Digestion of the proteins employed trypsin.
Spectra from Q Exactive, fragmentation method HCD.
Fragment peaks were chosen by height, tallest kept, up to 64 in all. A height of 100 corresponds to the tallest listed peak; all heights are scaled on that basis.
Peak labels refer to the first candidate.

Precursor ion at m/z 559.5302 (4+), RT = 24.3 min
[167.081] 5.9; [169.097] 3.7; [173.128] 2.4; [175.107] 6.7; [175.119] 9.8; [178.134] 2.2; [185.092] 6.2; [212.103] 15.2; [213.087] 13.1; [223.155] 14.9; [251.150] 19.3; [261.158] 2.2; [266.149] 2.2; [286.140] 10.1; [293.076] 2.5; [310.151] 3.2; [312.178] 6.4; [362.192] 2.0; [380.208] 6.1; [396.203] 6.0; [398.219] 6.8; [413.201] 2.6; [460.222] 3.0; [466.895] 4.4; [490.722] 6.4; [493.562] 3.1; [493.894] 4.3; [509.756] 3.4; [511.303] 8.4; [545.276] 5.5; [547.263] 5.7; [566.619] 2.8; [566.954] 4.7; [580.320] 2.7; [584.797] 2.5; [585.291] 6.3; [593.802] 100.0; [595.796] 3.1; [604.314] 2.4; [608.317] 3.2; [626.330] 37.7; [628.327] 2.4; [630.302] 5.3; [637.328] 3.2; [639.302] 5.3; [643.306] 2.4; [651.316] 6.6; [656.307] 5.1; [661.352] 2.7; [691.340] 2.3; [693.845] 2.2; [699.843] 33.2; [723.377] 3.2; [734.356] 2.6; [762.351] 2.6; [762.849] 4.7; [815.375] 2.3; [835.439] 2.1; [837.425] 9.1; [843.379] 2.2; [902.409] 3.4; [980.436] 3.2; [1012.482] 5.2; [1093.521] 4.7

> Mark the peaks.
y1+ +R = 175.12, y7++ = 460.22, y8++ +V = 509.76, y9++ +A = 545.28, y10++ +P = 593.80, y10+++ = 396.20, y11++ +D = 651.32, y12++ +P = 699.84, y12+++ = 466.90, b2+ +HI = 251.15, b3+ +F = 398.22, b4+ +L = 511.30, b5+ +D = 626.33, b6+ +P = 723.38, b6++ = 362.19, b7+ +N = 837.43, y6-NH3+ = 815.38, y7-NH3+ = 902.41, y10-H2O++ = 584.80, y10-NH3++ = 585.29, b3-H2O+ = 380.21, b5-H2O+ = 608.32, b13-NH3++ = 693.85, a2+ = 223.16, int. PA = 169.10, int. DP-CO = 185.09, int. PN = 212.10, int. DP = 213.09, int. IF = 261.16

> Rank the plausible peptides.
HIFLDPNPDPAVSWAERDR
Confidence in the match: 99%
Alternative assignments: none close